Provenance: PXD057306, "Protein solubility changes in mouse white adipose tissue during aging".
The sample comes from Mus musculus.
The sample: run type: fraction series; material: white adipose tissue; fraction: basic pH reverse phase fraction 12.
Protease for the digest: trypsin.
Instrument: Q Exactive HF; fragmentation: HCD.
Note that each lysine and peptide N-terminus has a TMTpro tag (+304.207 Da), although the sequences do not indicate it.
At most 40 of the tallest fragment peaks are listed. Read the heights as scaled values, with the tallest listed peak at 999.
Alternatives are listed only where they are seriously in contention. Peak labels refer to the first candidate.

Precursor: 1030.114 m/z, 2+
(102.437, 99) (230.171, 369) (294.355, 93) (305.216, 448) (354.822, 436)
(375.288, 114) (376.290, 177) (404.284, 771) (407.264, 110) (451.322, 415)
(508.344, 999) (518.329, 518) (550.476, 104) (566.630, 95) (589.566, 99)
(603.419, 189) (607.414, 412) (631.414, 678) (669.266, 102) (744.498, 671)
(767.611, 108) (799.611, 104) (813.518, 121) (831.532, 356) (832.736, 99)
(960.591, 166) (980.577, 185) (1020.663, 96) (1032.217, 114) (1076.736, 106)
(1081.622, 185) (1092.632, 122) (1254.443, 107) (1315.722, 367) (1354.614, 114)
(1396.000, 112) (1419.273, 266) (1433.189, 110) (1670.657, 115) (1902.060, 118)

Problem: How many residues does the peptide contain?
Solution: Length: 14 residues.

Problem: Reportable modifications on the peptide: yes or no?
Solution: Negative.

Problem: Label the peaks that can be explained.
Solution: 451.322 [y1]; 508.344 [y2]; 607.414 [y3]; 980.577 [y7]; 1081.622 [y8]; 1315.722 [y10]; 404.284 [b1]; 518.329 [b2]; 631.414 [b3]; 744.498 [b4]; 831.532 [b5]; 813.518 [b5-H2O]; 960.591 [b6-H2O]; 376.290 [a1]; 603.419 [a3]; 305.216 [tag ion]

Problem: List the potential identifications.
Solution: VNLLSFTGSTQVGK (almost certain)

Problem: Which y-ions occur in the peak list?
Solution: y1, y2, y3, y7, y8 and y10.

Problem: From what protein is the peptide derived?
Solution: Alpha-aminoadipic semialdehyde dehydrogenase (Aldh7a1, Q9DBF1), residues 267 to 280.

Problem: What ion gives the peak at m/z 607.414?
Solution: m/z 607.414 is y3: the last 3 residues (VGK), charge 1+.